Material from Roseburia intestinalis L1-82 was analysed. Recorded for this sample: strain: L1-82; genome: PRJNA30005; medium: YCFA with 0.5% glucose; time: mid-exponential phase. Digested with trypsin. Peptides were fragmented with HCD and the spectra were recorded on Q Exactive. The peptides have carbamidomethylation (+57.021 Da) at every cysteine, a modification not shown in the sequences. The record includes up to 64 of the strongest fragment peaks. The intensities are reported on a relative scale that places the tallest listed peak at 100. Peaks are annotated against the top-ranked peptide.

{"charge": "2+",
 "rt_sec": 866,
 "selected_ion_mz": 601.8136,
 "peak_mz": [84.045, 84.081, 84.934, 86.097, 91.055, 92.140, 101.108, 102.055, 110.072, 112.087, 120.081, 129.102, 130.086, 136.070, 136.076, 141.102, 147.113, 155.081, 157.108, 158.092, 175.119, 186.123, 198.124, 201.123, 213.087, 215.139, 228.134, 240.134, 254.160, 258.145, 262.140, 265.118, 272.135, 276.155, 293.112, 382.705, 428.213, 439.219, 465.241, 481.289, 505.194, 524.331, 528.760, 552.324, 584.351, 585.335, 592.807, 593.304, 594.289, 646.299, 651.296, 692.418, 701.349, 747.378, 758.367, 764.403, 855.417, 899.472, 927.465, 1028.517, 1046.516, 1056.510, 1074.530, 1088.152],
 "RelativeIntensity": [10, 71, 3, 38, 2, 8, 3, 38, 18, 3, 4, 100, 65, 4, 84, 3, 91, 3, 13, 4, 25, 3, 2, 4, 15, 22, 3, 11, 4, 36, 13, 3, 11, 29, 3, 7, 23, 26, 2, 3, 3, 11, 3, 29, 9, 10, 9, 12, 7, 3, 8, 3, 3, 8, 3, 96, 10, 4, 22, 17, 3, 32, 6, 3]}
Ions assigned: 84.05 Imm-E-H2O; 84.08 Imm-K-NH3; 86.10 Imm-L/I; 101.11 Imm-K; 102.06 Imm-E; 112.09 Imm-R-NH3; 129.10 y1-H2O; 130.09 y1-NH3; 136.08 Imm-Y; 147.11 y1; 155.08 PG internal; 213.09 PD internal; 228.13 GIG internal; 254.16 b2; 258.15 y2-H2O; 265.12 YE-CO internal; 276.16 y2; 293.11 YE internal; 382.71 b8++; 439.22 y3; 481.29 b5; 505.19 PDYE internal; 524.33 a6; 528.76 b10++; 552.32 b6; 592.81 precursor-H2O++; 593.30 precursor-NH3++; 651.30 y5; 747.38 b8-NH3; 764.40 b8; 899.47 a9; 927.47 b9; 1028.52 a10; 1046.52 y10; 1056.51 b10
Possible sequences:
1) RPGIGAPDYEK (confidence 0.99)
Modifications: none; Theoretical neutral mass: 1201.6091 Da; Precursor mass error: +2.9 ppm; Bond coverage: 7 of 10; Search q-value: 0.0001; Protein: Beta-lactamase (RIL182_02965, C7GA96); Protein positions: 115-125; Protein's organism: Roseburia intestinalis; Residues whose order the peaks leave open: G3-G5, P7-D8